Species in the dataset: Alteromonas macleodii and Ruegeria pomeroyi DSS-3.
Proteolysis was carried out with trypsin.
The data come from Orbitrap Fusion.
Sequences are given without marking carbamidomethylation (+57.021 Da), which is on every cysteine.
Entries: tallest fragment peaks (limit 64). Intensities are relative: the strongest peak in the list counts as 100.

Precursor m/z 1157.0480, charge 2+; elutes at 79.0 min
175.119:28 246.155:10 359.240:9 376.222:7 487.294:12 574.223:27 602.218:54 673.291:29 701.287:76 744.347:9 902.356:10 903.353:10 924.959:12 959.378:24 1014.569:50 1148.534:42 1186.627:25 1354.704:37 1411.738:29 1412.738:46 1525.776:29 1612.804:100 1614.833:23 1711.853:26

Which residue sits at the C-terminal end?
Arginine, i.e. R.

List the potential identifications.
YGEDHVSNGPAGDIQQASQLAR
Conf.: secure, 99%

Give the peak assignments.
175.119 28 y1
246.155 10 y2
359.240 9 y3
376.222 7 unassigned
487.294 12 y4
574.223 27 a5
602.218 54 b5
673.291 29 a6
701.287 76 b6
744.347 9 unassigned
902.356 10 b8
903.353 10 b8 isotope
924.959 12 y18^2
959.378 24 b9
1014.569 50 y9
1148.534 42 parent-NH3^2
1186.627 25 y11
1354.704 37 y13
1411.738 29 y14
1412.738 46 y14 isotope
1525.776 29 y15
1612.804 100 y16
1614.833 23 unassigned
1711.853 26 y17

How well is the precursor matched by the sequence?
Taking 1157.0464 as the calculated m/z, the error equals +1.4 ppm.

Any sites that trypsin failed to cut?
No missed cleavages.

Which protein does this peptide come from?
ATP-dependent zinc metalloprotease FtsH (ftsH, Q5LNU8, Ruegeria pomeroyi), residues 484 to 505.

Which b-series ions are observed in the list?
b5, b6, b8 and b9.